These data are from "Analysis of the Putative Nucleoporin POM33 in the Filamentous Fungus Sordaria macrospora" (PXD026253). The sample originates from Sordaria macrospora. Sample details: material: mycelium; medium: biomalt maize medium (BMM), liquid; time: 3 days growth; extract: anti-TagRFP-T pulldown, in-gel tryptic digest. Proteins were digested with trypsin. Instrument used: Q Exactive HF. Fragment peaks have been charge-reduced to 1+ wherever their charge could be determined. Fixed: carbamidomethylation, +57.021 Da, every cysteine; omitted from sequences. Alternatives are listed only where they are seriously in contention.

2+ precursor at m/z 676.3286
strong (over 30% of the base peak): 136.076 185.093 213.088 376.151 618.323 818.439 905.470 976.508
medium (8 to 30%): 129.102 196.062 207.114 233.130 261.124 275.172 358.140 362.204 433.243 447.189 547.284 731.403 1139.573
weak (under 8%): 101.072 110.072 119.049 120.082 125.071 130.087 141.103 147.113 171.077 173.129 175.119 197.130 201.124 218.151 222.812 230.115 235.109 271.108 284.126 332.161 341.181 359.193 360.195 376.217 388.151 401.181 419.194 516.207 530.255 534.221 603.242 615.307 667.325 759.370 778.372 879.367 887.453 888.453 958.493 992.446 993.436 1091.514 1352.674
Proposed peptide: DPYASSLANASGAK
P(correct): 0.99
Chemical formula: C57H90N16O22
Theoretical neutral mass: 1350.6416 Da
Precursor mass error: +0.8 ppm
Intensity explained: 89%
Bond coverage: 12 of 13
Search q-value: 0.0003
From protein: NADPH--cytochrome P450 reductase (cprA, A0A8S9A135)
Protein positions: 34-47
Protein's organism: Sordaria macrospora
Precursor neutral mass: 1350.643 Da
Order not fixed by the main ion series: D1-P2
Fragment ions: 129.102 is y1-H2O | 130.087 is y1-NH3 | 136.076 is imm(Y) | 147.113 is y1 | 185.093 is a2 | 201.124 is y2-NH3 | 207.114 is int(YA-CO) | 213.088 is b2 | 218.151 is y2 | 233.130 is int(PY-CO) | 235.109 is int(YA) | 261.124 is int(PY) | 275.172 is y3 | 332.161 is int(PYA) | 358.140 is b3-H2O | 359.193 is int(ASSL) | 362.204 is y4 | 376.151 is b3 | 419.194 is a4 | 433.243 is y5 | 447.189 is b4 | 516.207 is b5-H2O | 530.255 is y6-NH3 | 534.221 is b5 | 547.284 is y6 | 603.242 is b6-H2O | 618.323 is y7 | 667.325 is parent-H2O++ | 731.403 is y8 | 818.439 is y9 | 887.453 is y10-H2O | 888.453 is y10-NH3 | 905.470 is y10 | 958.493 is y11-H2O | 976.508 is y11 | 1139.573 is y12